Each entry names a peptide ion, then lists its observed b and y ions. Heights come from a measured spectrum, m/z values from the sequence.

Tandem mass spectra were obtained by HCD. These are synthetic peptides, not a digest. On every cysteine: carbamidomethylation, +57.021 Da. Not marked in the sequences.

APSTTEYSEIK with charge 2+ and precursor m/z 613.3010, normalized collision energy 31
147.1128; 160 [y1+]
169.0972; 280 [b2+]
256.1292; 110 [b3+]
260.1969; 180 [y2+]
357.1768; 30 [b4+]
389.2395; 30 [y3+]
435.2162; 10 [y7++]
476.2715; 80 [y4+]
577.7824; 1000 [y10++]
587.2672; 30 [b6+]
639.3348; 140 [y5+]
768.3774; 160 [y6+]
869.4251; 290 [y7+]
966.4051; 40 [b9+]
970.4728; 280 [y8+]
1057.5048; 600 [y9+]
1079.4891; 10 [b10+]
1154.5576; 50 [y10+]

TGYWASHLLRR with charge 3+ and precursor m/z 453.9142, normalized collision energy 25
159.0764; 120 [b2+]
175.1190; 30 [y1+]
322.1397; 70 [b3+]
391.2432; 80 [y6++]
426.7617; 420 [y7++]
508.2191; 20 [b4+]
519.8014; 1000 [y8++]
601.3331; 700 [y9++]
629.8438; 630 [y10++]

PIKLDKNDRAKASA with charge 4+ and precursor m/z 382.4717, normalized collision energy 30
177.0870; 390 [y2+]
211.1441; 200 [b2+]
240.1329; 260 [y7+++]
248.1241; 40 [y3+]
284.1787; 100 [b5++]
302.1823; 170 [y6++]
320.8456; 50 [y9+++]
339.2391; 50 [b3+]
359.6957; 50 [y7++]
376.2191; 50 [y4+]
416.7172; 220 [y8++]
439.5809; 630 [y12+++]
450.9333; 120 [b12+++]
452.3231; 60 [b4+]
462.7611; 90 [b8++]
477.2756; 510 [y13+++]
479.9439; 130 [b13+++]
480.7647; 610 [y9++]
538.2782; 570 [y10++]
567.3501; 70 [b5+]
594.8202; 1000 [y11++]
640.3777; 80 [b11++]
658.8677; 550 [y12++]
832.4272; 170 [y8+]
960.5221; 60 [y9+]

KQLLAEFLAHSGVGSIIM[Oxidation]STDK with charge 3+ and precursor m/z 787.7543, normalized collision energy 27
147.1128; 750 [y1+]
370.2449; 500 [b3+]
576.3322; 250 [b10++]
619.8482; 250 [b11++]
648.3589; 250 [b12++]
674.3323; 500 [y13++]
697.8932; 500 [b13++]
939.9669; 750 [y18++]
967.4765; 1000 [y9+]
996.5090; 500 [y19++]
1014.5983; 750 [b9+]
1053.0510; 1000 [y20++]
1117.0803; 750 [y21++]
1123.5664; 1000 [y11+]
1210.5984; 500 [y12+]
1418.6945; 500 [y14+]